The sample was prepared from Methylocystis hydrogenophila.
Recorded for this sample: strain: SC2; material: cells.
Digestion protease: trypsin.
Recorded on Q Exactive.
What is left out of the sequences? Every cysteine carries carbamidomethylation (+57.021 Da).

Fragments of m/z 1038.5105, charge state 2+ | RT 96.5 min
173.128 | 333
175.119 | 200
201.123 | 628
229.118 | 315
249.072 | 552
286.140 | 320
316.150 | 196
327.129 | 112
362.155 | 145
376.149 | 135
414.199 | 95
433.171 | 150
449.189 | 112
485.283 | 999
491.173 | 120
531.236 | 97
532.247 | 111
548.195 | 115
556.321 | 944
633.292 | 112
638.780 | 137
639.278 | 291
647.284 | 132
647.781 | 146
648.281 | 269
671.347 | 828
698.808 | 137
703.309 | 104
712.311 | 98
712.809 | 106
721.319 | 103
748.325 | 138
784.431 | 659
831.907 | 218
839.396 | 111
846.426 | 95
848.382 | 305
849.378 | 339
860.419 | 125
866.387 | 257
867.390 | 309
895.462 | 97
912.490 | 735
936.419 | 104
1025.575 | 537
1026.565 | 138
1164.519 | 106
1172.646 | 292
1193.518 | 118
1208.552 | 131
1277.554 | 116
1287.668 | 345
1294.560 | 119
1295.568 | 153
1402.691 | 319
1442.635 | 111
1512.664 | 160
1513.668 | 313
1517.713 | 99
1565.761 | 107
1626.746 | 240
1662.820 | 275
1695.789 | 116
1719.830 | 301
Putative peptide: DIGAGPYDDFLQIDAPVNR - 0.90
PTMs: none
Molecular formula: C92H138N24O31
Calculated mass: 2074.9960 Da
Explained intensity: 56%
Cleavages seen: 15 of 18
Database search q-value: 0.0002
Precursor neutral mass: 2075.006 Da
Residues whose order the peaks leave open: D1-I2, P16-N18
Peak labels:
175.119 → y1
485.283 → y4
556.321 → y5
671.347 → y6
784.431 → y7
912.490 → y8
1025.575 → y9
1172.646 → y10
1287.668 → y11
1402.691 → y12
1565.761 → y13
1662.820 → y14
831.907 → y14²⁺
1719.830 → y15
860.419 → y15²⁺
229.118 → b2
286.140 → b3
414.199 → b5
1164.519 → b11
895.462 → y8-NH3
201.123 → a2
376.149 → internal PYD
433.171 → internal GPYD
491.173 → internal PYDD